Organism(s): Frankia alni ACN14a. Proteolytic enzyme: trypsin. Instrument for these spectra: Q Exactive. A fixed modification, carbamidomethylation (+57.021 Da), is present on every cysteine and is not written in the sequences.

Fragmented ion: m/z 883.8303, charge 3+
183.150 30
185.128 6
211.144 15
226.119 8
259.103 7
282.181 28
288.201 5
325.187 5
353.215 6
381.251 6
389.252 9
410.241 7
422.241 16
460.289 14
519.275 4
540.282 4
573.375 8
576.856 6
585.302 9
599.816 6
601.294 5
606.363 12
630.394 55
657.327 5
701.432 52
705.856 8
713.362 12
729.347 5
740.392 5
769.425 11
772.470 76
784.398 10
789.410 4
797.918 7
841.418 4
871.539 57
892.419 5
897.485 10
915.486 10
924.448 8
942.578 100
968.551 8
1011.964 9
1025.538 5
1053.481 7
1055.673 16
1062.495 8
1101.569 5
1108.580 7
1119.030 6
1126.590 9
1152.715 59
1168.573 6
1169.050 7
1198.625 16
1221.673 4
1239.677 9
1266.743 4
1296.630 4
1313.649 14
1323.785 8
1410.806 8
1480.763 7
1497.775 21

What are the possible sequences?
LAPAGPVYQAGTLSGNPIAVAAGLATLR
Probability: 99%

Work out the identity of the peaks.
internal-PI-CO	183.150
b2	185.128
internal-PI	211.144
internal-PAG	226.119
internal-SGN	259.103
b3	282.181
y2	288.201
internal-NPI	325.187
b4	353.215
internal-PIAV	381.251
y3	389.252
b5	410.241
internal-PAGPV	422.241
y4	460.289
y5	573.375
y12++	576.856
internal-PAGPVY	585.302
b7	606.363
y6	630.394
y7	701.432
b8	769.425
y8	772.470
y9	871.539
b9	897.485
y10	942.578
b11	1025.538
b12-H2O	1108.580
b12	1126.590
y12	1152.715
b13-H2O	1221.673
b13	1239.677
y13	1266.743
y14	1323.785
y15	1410.806
b16-NH3	1480.763
b16	1497.775

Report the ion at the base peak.
Assignment for m/z 942.578: y10, i.e. the last 10 residues (AVAAGLATLR), charge 1+.

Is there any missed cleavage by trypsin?
There are none.

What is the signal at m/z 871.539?
The ion y9 accounts for m/z 871.539: the last 9 residues (VAAGLATLR), charge 1+.